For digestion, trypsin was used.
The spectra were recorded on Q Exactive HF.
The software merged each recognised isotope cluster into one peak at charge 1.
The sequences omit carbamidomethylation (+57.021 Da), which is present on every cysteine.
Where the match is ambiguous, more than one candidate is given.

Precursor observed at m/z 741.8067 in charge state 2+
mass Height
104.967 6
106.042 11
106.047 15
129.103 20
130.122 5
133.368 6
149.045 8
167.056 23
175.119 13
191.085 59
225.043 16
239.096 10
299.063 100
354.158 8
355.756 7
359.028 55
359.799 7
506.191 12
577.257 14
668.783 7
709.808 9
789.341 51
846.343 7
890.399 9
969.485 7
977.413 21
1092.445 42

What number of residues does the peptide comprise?
The peptide is 13 residues long.

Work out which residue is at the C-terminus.
Arginine (R)

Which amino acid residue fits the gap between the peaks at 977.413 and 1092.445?
The two peaks differ by 115.032; this matches aspartate (D), residue mass 115.027.

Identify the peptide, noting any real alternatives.
M(ox)DKDSTPDSDEAR, 99%

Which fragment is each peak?
175.119: y1, 506.191: b4, 577.257: y5, 709.808: prec-CH4SO^2, 789.341: y7, 977.413: y9, 1092.445: y10